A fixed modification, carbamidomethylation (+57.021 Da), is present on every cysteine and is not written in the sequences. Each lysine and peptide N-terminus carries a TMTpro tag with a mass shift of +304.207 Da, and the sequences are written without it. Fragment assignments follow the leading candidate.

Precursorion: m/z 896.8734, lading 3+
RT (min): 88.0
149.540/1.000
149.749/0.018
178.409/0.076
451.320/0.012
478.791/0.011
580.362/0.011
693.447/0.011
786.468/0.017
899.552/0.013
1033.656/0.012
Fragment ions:
| m/z | ion |
|---|---|
| 451.32 | y1 |
| 580.36 | y2 |
| 693.45 | y3 |
| 786.47 | b5 |
| 899.55 | b6 |
| 1033.66 | y7 |
Likeliest peptide: APDVVIGADTIVTVGGLILEK
Estimated probability: 90%
Modified residues: only the fixed ones
Theoretical neutral mass: 2687.5970 Da
Precursor mass error: +0.5 ppm
Backbone bonds with an ion: 6 of 20
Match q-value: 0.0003
From protein: Probable bifunctional dTTP/UTP pyrophosphatase/methyltransferase protein (ASMTL, O95671)
Taxon: Homo sapiens
Neutral mass: 2687.598 Da
Order not shown by the fragments: A1-V5, G7-V14, G15-I18

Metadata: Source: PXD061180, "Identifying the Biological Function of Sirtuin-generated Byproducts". The sample is from Homo sapiens. Sample conditions: strain: HCT116; material: cell lysate; extract: soluble fraction after 48-58 °C heat gradient; multiplexed treatments: water control, O-acetyl-ADP-ribose, ADP-ribose, nicotinamide, NAD, AMP (1 mM each). The digest was prepared with trypsin. Tandem mass spectra were obtained on Orbitrap Fusion Lumos by means of HCD fragmentation.